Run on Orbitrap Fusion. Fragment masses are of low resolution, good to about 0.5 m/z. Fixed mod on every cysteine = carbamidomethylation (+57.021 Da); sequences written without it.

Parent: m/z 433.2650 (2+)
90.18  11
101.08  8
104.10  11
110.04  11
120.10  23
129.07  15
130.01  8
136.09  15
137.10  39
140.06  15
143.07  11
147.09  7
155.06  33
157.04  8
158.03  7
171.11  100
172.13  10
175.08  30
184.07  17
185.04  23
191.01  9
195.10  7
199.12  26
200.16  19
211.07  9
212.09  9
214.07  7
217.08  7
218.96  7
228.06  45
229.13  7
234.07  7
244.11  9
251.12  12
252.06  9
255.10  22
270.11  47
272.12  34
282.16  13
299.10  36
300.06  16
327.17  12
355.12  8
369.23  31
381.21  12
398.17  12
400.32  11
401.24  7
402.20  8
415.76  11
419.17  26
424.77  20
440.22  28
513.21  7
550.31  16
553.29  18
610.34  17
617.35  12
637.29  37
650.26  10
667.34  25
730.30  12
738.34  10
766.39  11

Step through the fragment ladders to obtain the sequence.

The precursor, m/z 433.2650 with charge state 2+, has neutral mass 864.515 Da.

Stepping through the y ions from the C-terminus, beginning from water plus a proton (19.018):
y? 155.06: +136.04 = an unread stretch
y? 270.11: +115.05 = D
y? 369.23: +99.12 = V
y? 440.22: +70.99 = A
y? 553.29: +113.07 = L/I
y? 667.34: +114.05 = N
y? 766.39: +99.05 = V
The last y ion falls 99.13 short of MH+, which corresponds to V

Partial sequence: VVNLAVD(136.04 Da). I and L are not distinguished.

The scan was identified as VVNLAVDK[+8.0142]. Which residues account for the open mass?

- K[+8.0142]: calculated 136.109, observed 136.04
Its calculated mass is 864.516 Da, and the precursor gives 864.515.

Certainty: firm
Peak assignments: y(1) (155.06), y(2) (270.11), y(3) (369.23), y(4) (440.22), y(5) (553.29), y(6) (667.34), y(7) (766.39), b(2) (199.12), y(1)-H2O (137.10), a(2) (171.11)